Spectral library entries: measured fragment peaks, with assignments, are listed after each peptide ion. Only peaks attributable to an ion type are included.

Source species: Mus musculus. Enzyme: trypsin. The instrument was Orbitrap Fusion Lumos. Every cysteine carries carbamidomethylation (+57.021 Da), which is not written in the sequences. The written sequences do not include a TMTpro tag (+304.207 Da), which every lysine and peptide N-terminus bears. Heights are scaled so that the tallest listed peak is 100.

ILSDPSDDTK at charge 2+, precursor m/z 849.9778
305.216 46 whole tag
390.305 50 a1
415.151 8 DPSD internal
418.301 77 b1
451.323 44 y1
531.383 36 b2
552.370 54 y2
618.417 14 b3
667.402 31 y3
715.429 7 b4-18
733.447 94 b4
948.490 8 y6-18
966.510 100 y6
1032.556 12 b7
1081.542 10 y7
1147.589 10 b8
1168.557 10 y8
Reliability: confident

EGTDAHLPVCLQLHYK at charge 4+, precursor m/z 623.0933
101.072 2 immonium Q
110.072 100 immonium H
169.134 6 PV-28 internal
181.109 2 AH-28 internal
197.130 5 PV internal
209.104 4 AH internal
246.129 3 CL-28 internal
251.151 5 y3^3
274.124 2 CL internal
305.215 5 whole tag
357.161 12 PVC internal
376.228 3 y3^2
402.183 5 CLQ internal
434.260 4 b1
451.322 20 y1
458.230 13 b6^2
470.246 5 LPVC internal
491.283 2 b2
514.774 5 b7^2
592.332 2 b3
598.300 7 PVCLQ internal
612.837 2 b9^2
614.386 24 y2
633.351 5 y7^2
689.349 2 b4-18
692.850 3 b10^2
707.355 41 b4
711.392 4 PVCLQL internal
731.421 6 y9^2
731.917 6 y9^2 M+1
750.399 6 a5
751.444 18 y3
778.393 56 b5
864.528 5 y4
887.456 2 a6
915.456 6 b6
975.575 2 y5-17
992.597 2 y5
1028.554 4 y15^2
Reliability: confident